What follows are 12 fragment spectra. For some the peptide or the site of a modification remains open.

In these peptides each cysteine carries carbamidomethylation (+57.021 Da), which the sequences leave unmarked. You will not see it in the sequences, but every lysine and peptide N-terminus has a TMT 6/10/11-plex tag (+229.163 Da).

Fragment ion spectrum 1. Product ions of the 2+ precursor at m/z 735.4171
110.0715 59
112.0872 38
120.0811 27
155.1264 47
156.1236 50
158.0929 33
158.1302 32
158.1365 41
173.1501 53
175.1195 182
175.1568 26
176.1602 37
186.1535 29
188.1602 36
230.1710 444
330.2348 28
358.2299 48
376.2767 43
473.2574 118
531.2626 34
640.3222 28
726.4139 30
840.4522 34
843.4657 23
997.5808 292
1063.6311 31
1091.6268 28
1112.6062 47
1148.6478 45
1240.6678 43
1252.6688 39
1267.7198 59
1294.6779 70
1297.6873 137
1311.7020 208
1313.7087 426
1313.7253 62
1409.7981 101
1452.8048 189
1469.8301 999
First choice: QDKGGFGFR (confidence 99%)
Elemental formula: C61[13C]8H106N16[15N]2O17
Matched intensity: 56%
From protein: Eukaryotic translation initiation factor 4H (EIF4H, Q15056)
Observed mass: 1468.820 Da
Fragment assignments: precursor at 1469.83, tag ion at 230.17, y(7) at 997.58, y(1) at 175.12, b(2) at 473.26, b(1) at 358.23, y(8) at 1112.61, b(7) at 1148.65, Imm-R-NH3 at 112.09, y(1)-NH3 at 158.09, a(6) at 1063.63, precursor-H2O^2 at 726.41, b(6) at 1091.63, y(6) at 640.32, a(1) at 330.23, Imm-F at 120.08

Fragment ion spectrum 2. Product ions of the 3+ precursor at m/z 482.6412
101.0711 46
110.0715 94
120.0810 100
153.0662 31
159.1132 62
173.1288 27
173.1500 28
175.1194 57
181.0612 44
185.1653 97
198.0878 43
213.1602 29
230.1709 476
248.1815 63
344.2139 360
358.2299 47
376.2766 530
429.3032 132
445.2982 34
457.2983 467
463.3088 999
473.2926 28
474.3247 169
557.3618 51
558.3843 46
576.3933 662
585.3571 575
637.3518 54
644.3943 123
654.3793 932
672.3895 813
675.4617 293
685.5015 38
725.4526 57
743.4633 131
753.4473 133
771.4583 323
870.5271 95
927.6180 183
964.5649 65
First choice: NLQSVVLSK (confidence 99%)
Elemental formula: C59[13C]8H118N14[15N]2O18
Matched intensity: 86%
From protein: DNA mismatch repair protein Msh2 (MSH2, P43246)
Observed mass: 1444.902 Da
Fragment assignments: y(2) at 463.31, b(4)-H2O at 654.38, b(4) at 672.39, y(3) at 576.39, b(3) at 585.36, y(1) at 376.28, tag ion at 230.17, b(2) at 457.30, b(1) at 344.21, b(5) at 771.46, y(4) at 675.46, b(5)-H2O at 753.45, a(2) at 429.30, a(5) at 743.46, a(4) at 644.39, VL-CO internal at 185.17, b(6) at 870.53, a(3) at 557.36, y(3)-H2O at 558.38, Imm-Q at 101.07, y(2)-H2O at 445.30, VL internal at 213.16

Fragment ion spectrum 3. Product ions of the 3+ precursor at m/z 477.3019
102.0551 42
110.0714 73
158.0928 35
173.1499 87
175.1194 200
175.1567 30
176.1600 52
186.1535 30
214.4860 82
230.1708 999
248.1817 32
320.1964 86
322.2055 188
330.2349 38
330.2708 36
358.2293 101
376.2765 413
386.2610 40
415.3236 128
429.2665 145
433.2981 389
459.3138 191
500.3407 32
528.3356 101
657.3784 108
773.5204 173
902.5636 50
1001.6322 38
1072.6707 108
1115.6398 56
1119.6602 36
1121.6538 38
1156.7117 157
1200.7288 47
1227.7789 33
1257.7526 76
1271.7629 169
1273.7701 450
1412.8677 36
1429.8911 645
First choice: QAVEAAKVR (confidence 99%)
Elemental formula: C57[13C]8H114N16[15N]2O17
Matched intensity: 51%
From protein: Small ribosomal subunit protein mS22 (MRPS22, P82650)
Observed mass: 1428.884 Da
Fragment assignments: tag ion at 230.17, precursor at 1429.89, y(1) at 175.12, y(5) at 773.52, b(7) at 1156.71, b(2) at 429.27, y(8) at 1072.67, b(4) at 657.38, b(3) at 528.34, b(1) at 358.23, y(6) at 902.56, Imm-E at 102.06, a(1) at 330.23, y(7) at 1001.63, y(1)-NH3 at 158.09, a(3) at 500.34

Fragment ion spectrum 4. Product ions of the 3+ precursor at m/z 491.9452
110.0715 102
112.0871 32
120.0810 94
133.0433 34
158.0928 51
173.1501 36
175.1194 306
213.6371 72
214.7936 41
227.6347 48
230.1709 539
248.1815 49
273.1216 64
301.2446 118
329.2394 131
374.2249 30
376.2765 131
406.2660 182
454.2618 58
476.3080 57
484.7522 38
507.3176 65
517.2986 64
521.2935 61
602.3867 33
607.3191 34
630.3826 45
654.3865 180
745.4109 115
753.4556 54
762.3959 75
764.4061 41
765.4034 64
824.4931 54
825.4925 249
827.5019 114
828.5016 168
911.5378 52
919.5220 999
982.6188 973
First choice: SHACFQIILR (confidence 60%)
Observed mass: 1472.814 Da
Fragment assignments: tag ion at 230.17, y(1) at 175.12, Imm-H at 110.07, Imm-F at 120.08, b(2) at 454.26, y(1)-NH3 at 158.09, b(2)^2 at 227.63, Imm-C(cam) at 133.04, Imm-R-NH3 at 112.09

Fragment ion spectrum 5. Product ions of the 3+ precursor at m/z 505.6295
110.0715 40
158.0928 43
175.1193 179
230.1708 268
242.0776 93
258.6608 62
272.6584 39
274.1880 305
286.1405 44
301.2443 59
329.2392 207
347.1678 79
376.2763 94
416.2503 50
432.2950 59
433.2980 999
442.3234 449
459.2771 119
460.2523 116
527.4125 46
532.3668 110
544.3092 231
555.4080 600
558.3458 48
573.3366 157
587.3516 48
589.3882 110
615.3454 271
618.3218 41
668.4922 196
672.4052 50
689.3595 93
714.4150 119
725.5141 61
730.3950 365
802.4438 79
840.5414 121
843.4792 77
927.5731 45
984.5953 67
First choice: TGAVGDLVIIGDR (confidence 99%)
Elemental formula: C63[13C]4H116N17[15N]O21
Matched intensity: 24%
From protein: Alanine--tRNA ligase, mitochondrial (AARS2, Q5JTZ9)
Observed mass: 1513.867 Da
Fragment assignments: b(6) at 730.40, tag ion at 230.17, y(1) at 175.12, y(5) at 573.34, b(3) at 459.28, y(4) at 460.25, y(3) at 347.17, b(7) at 843.48, y(6) at 672.41, b(4) at 558.35, y(1)-NH3 at 158.09

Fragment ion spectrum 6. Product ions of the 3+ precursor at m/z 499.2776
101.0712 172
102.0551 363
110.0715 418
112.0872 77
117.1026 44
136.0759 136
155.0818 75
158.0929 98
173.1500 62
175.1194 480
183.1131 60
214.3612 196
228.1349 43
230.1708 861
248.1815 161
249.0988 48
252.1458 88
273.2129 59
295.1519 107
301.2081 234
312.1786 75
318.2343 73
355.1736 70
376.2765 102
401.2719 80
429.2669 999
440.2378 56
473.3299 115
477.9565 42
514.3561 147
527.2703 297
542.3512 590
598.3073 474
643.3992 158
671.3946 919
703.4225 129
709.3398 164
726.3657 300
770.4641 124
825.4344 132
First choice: AQLEVQASQHR (confidence 99%)
Elemental formula: C60[13C]4H107N20[15N]O20
Matched intensity: 85%
From protein: CAP-Gly domain-containing linker protein 2 (CLIP2, Q9UDT6)
Observed mass: 1494.811 Da
Fragment assignments: b(2) at 429.27, b(4) at 671.39, tag ion at 230.17, b(3) at 542.35, y(1) at 175.12, y(5) at 598.31, Imm-H at 110.07, Imm-E at 102.06, y(6) at 726.37, y(4) at 527.27, b(1) at 301.21, Imm-Q at 101.07, y(6)-NH3 at 709.34, a(4) at 643.40, a(3) at 514.36, y(7) at 825.43, b(5) at 770.46, y(2)-NH3 at 295.15, y(1)-NH3 at 158.09, a(2) at 401.27, Imm-R-NH3 at 112.09, y(2) at 312.18, y(6)-NH3^2 at 355.17, a(1) at 273.21, y(3) at 440.24, VQ internal at 228.13

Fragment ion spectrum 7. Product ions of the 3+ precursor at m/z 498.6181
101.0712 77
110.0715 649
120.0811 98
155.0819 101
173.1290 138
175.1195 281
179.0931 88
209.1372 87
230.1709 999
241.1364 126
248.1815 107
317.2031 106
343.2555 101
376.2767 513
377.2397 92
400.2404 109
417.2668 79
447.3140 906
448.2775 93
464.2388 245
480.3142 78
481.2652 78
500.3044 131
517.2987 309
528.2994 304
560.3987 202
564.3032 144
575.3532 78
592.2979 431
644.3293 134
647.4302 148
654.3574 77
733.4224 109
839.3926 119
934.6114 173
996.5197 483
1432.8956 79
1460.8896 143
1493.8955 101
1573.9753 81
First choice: SM[Oxidation]QPGTSLAK (confidence 99%)
Elemental formula: C58[13C]8H114N14[15N]2O20S
Matched intensity: 50%
From protein: tRNA methyltransferase 10 homolog C (TRMT10C, Q7L0Y3)
Observed mass: 1492.832 Da
Fragment assignments: tag ion at 230.17, y(2) at 447.31, y(1) at 376.28, b(3) at 592.30, b(3)-CH4SO at 528.30, b(2) at 464.24, y(3) at 560.40, y(4) at 647.43, a(3) at 564.30, b(2)-CH4SO at 400.24, b(1) at 317.20, Imm-Q at 101.07

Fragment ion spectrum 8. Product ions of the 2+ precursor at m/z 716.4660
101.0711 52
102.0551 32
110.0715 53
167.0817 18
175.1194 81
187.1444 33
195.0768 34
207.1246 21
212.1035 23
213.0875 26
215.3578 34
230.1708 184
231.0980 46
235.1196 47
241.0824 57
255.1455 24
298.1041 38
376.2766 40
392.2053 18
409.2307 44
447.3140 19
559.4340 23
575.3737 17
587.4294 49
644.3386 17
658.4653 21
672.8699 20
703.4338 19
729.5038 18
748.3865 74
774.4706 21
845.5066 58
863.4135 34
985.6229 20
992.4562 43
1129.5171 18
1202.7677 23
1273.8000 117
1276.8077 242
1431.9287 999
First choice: KAAGAGAAK (confidence 90%)
Elemental formula: C55[13C]12H117N14[15N]3O16
Matched intensity: 54%
From protein: Histone H1.5 (H1-5, P16401)
Observed mass: 1430.917 Da
Fragment assignments: precursor at 1431.93, tag ion at 230.17, y(8) at 845.51, b(1) at 587.43, y(1) at 376.28, a(1) at 559.43, b(2) at 658.47, y(7) at 774.47, b(7) at 985.62, y(2) at 447.31, y(6) at 703.43, b(3) at 729.50, y(4) at 575.37

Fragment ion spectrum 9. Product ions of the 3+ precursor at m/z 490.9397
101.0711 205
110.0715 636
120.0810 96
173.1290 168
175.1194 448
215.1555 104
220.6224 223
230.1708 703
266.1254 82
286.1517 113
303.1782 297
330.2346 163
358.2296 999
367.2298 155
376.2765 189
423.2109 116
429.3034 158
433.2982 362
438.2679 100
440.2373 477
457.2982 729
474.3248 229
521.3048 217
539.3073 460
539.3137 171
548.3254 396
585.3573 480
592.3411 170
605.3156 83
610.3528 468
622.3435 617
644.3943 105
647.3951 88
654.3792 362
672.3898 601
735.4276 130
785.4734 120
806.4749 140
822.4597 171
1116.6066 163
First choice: QVQSLM[Oxidation]VHQR (confidence 99%)
Elemental formula: C59[13C]4H108N19[15N]O18S
Matched intensity: 72%
From protein: SWI/SNF-related matrix-associated actin-dependent regulator of chromatin subfamily E member 1 (SMARCE1, Q969G3)
Observed mass: 1469.797 Da
Fragment assignments: b(1) at 358.23, b(2) at 457.30, tag ion at 230.17, Imm-H at 110.07, y(5)-CH4SO at 622.34, b(4) at 672.39, b(3) at 585.36, y(3) at 440.24, y(4) at 539.31, y(1) at 175.12, b(4)-H2O at 654.38, y(2) at 303.18, y(3)^2 at 220.62, Imm-Q at 101.07, y(7)-CH4SO at 822.46, a(1) at 330.23, a(2) at 429.30, y(6)-CH4SO at 735.43, b(5) at 785.47, y(3)-NH3 at 423.21, y(2)-NH3 at 286.15, a(4) at 644.39, HQ internal at 266.13

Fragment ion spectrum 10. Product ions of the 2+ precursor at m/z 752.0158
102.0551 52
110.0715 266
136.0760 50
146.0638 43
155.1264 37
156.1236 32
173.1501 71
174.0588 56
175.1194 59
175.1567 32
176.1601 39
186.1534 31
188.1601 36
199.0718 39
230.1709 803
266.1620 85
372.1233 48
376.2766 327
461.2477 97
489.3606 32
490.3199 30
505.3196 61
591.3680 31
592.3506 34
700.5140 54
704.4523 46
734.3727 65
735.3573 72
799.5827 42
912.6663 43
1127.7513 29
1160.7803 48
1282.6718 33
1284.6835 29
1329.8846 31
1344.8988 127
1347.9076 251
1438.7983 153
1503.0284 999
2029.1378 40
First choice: LKVLTNK (confidence 90%)
Elemental formula: C61[13C]12H130N13[15N]3O16
Matched intensity: 55%
From protein: Glutaredoxin-3 (GLRX3, O76003)
Observed mass: 1502.017 Da
Fragment assignments: precursor at 1503.03, tag ion at 230.17, y(1) at 376.28, b(2) at 700.51, y(6) at 1160.78, y(4) at 704.45, b(4) at 912.67, b(3) at 799.58, y(3) at 591.37, y(2) at 490.32, b(6) at 1127.75

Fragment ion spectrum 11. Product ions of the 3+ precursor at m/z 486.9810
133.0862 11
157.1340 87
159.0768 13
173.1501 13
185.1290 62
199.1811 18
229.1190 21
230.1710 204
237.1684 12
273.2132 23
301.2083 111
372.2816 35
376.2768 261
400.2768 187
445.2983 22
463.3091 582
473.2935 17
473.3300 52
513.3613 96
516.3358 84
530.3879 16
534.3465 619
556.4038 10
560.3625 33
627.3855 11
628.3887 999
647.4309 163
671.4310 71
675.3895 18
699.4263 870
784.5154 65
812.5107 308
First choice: AVLDALLASK (confidence 99%)
Elemental formula: C61[13C]8H121N13[15N]2O18
Matched intensity: 96%
From protein: Microtubule-associated protein 1S (MAP1S, Q66K74)
Observed mass: 1457.921 Da
Fragment assignments: b(4) at 628.39, b(5) at 699.43, y(3) at 534.35, y(2) at 463.31, b(6) at 812.51, y(1) at 376.28, tag ion at 230.17, b(2) at 400.28, y(4) at 647.43, b(1) at 301.21, b(3) at 513.36, AL-CO internal at 157.13, y(3)-H2O at 516.34, a(5) at 671.43, a(6) at 784.52, AL internal at 185.13, a(2) at 372.28, a(1) at 273.21, y(2)-H2O at 445.30, LD internal at 229.12, AS internal at 159.08

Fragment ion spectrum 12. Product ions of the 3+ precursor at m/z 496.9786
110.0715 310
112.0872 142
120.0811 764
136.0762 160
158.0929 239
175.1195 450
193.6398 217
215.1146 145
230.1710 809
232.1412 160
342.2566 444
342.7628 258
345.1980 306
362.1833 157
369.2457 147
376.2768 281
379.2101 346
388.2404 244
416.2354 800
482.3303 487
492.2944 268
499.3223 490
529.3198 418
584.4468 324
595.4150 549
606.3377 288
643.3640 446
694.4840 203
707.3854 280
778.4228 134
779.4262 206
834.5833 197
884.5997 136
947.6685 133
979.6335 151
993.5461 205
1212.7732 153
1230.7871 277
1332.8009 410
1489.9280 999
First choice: RILVATNLFGR (confidence 99%)
Elemental formula: C65[13C]4H118N19[15N]O16
Matched intensity: 50%
Observed mass: 1487.914 Da
Fragment assignments: tag ion at 230.17, Imm-F at 120.08, b(3)-NH3 at 595.42, b(7)^2 at 499.32, b(2)-NH3 at 482.33, y(1) at 175.12, y(3) at 379.21, a(3) at 584.45, y(5) at 606.34, y(6) at 707.39, y(4) at 492.29, y(1)-NH3 at 158.09, b(1)^2 at 193.64, b(4)-NH3 at 694.48, y(2) at 232.14, y(3)-NH3 at 362.18, b(7)-H2O at 979.63, y(2)-NH3 at 215.11, Imm-R-NH3 at 112.09, y(7) at 778.42

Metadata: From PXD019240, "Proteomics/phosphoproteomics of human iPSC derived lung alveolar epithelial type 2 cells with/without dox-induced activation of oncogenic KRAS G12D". Sample origin: Homo sapiens. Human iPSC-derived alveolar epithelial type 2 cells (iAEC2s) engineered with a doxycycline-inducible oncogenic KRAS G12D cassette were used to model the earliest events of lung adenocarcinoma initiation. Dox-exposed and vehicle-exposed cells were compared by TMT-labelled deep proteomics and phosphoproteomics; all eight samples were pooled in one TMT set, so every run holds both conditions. The sample was digested using trypsin. The peptides were measured on Q Exactive HF-X. Where isotope peaks gave a fragment's charge, it was converted to its singly charged m/z.